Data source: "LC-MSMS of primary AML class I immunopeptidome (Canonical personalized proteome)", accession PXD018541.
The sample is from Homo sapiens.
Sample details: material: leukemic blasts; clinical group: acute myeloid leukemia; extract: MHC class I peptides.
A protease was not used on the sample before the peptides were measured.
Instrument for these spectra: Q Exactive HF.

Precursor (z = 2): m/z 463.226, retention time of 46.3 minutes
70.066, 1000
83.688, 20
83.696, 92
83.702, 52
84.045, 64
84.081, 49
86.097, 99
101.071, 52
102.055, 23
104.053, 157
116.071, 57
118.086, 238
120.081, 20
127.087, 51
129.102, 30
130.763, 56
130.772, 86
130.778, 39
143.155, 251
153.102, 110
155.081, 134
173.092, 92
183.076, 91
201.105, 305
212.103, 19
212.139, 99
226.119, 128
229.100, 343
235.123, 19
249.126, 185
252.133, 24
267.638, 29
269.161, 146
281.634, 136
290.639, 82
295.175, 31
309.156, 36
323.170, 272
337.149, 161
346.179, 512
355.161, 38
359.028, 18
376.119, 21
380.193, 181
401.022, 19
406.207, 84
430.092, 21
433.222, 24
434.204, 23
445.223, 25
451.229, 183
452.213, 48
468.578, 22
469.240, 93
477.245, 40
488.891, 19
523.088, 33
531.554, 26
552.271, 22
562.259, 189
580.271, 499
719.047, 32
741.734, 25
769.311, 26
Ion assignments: 118.09 -> y1; 249.13 -> y2; 346.18 -> y3; 355.16 -> b4; 452.21 -> b5; 580.27 -> b6; 183.08 -> b2-H2O; 337.15 -> b4-H2O; 434.20 -> b5-H2O; 562.26 -> b6-H2O; 102.06 -> a1; 173.09 -> a2; 127.09 -> internal GP-CO; 155.08 -> internal GP; 201.11 -> internal PM-CO; 226.12 -> internal PQ; 229.10 -> internal PM; 252.13 -> internal GPP; 323.17 -> internal PPQ; 380.19 -> internal GPPQ; 70.07 -> imm. P; 84.05 -> imm. E-H2O; 101.07 -> imm. Q; 104.05 -> imm. M
Potential peptides:
* EAGPPQPMV, confident
Modifications: none
Elemental formula: C40H64N10O13S
Calculated monoisotopic mass: 924.4375 Da
Bonds covered: 5 of 8
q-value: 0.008
From protein: Pre-B-cell leukemia transcription factor-interacting protein 1 (PBXIP1, Q96AQ6)
Position in protein: 166-174
Measured neutral mass: 924.437 Da
Order taken from the database: E1-P4